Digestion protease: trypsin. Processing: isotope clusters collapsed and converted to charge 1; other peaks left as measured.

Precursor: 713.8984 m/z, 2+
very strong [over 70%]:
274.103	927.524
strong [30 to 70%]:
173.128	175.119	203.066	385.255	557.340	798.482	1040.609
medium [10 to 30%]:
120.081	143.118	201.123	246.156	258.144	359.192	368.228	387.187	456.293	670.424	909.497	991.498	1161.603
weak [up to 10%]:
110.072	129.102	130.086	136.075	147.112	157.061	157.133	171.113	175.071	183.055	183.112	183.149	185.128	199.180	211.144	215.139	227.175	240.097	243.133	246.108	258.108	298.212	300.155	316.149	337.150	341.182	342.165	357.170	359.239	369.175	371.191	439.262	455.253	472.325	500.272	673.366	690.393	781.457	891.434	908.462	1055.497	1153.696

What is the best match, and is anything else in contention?
SDALLEQLTAPLR, 0.99

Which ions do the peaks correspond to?
- int AL-CO, 157.13
- a2, 175.07
- y1, 175.12
- int PL-CO, 183.15
- int AL, 185.13
- int LL-CO, 199.18
- b2, 203.07
- int PL, 211.14
- int LT, 215.14
- int LL, 227.18
- int EQ-H2O, 240.10
- int LE, 243.13
- a3, 246.11
- int EQ, 258.11
- b3, 274.10
- int ALL, 298.21
- int DAL, 300.16
- a4, 359.19
- y3-NH3, 368.23
- b4-H2O, 369.18
- int LEQ, 371.19
- y3, 385.26
- b4, 387.19
- y4-NH3, 439.26
- y4, 456.29
- b5, 500.27
- y5, 557.34
- y6, 670.42
- y7-NH3, 781.46
- y7, 798.48
- y8, 927.52
- y9, 1040.61
- y10, 1153.70

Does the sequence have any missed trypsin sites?
No.